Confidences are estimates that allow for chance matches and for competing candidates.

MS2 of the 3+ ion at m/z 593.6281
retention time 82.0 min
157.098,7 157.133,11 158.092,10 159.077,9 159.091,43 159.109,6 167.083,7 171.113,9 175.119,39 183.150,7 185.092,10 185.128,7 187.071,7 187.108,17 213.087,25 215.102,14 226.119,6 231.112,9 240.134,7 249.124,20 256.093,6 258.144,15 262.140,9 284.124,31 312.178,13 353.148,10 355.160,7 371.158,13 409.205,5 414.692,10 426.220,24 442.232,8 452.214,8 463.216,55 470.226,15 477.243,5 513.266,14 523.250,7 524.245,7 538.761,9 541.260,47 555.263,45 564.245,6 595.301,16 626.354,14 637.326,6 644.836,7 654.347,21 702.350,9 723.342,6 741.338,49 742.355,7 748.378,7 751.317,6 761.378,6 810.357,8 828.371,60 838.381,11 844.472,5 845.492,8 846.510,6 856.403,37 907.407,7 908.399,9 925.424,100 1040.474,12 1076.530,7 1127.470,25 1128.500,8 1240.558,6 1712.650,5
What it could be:
1. EFVDVLGDRPNQFDK - 90%
Calculated mass: 1777.8635 Da | Mass error: -0.6 ppm | Share of listed intensity explained: 7% | Backbone bonds with an ion: 6 of 14 | Protein: Malate synthase (aceB, Q1LNK3) | Position in protein: 376-390 | Organism: Cupriavidus metallidurans | Neutral mass: 1777.862 Da | Order not shown by the fragments: E1-V3, G7-Q12, D14-K15
Labelled peaks: a2 at 249.12; y10++ at 595.30; y12++ at 702.35; y2 at 262.14; y9++ at 538.76; y11++ at 644.84; y3 at 409.21

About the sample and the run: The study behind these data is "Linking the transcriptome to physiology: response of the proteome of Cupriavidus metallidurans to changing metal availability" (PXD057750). Sampled organism(s): Cupriavidus metallidurans CH34. The sample: medium: Tris-buffered mineral salt medium with sodium gluconate. The protease here was trypsin. Instrument: Orbitrap Exploris 480 (fragmentation by HCD).